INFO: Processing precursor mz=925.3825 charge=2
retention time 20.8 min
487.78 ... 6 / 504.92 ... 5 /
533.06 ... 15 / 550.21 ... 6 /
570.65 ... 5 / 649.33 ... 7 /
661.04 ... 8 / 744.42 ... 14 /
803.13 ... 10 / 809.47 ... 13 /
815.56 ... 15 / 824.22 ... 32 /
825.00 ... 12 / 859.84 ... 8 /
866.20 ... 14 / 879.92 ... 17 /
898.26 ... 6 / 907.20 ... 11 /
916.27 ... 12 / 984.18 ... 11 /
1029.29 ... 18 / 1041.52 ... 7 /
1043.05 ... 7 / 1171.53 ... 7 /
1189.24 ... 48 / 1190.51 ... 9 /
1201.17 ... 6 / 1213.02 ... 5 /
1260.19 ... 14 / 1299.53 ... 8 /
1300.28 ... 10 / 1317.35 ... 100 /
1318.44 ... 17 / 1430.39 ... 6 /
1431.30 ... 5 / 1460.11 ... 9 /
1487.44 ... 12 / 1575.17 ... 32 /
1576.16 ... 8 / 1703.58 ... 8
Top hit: MAC[Carbamidomethyl]GIGAC[Carbamidomethyl]YGC[Carbamidomethyl]VC[Carbamidomethyl]DKK (high)
Chemical formula: C73H120N22O24S5
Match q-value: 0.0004
Source protein: Dihydroorotate dehydrogenase B (NAD(+)), electron transfer subunit (pyrK, A0A2T5IL16)
Neutral mass: 1848.750 Da
Identified fragments: 1317.35 [y11+], 1189.24 [y9+], 1575.17 [b14+], 824.22 [y14++], 1029.29 [y8+], 1318.44 [y11+ iso1], 533.06 [b5+], 866.20 [y7+], 744.42 [y13++], 1260.19 [y10+], 1487.44 [y13+], 916.27 [precursor-H2O++], 984.18 [b9+], 1300.28 [b12+], 803.13 [b8-H2O+], 1576.16 [b14+ iso1], 1703.58 [b15+], 859.84 [y15++], 661.04 [b7+], 649.33 [y5+], 1430.39 [y12+], 550.21 [y4+], 1201.17 [b11+], 504.92 [a5+], 1431.30 [y12+ iso1]

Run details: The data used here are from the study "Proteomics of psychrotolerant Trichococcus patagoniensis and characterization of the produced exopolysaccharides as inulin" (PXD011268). The sample is from Trichococcus patagoniensis. Conditions of this sample: strain: DSM 18806T; material: cells; treatment: growth at 30 °C; extract: French press lysate, in-gel tryptic digest; fraction: gel slice c. Protein digestion was performed with trypsin. Acquisition: CID on LTQ Orbitrap. MS2 resolution: low (0.5 m/z tolerance).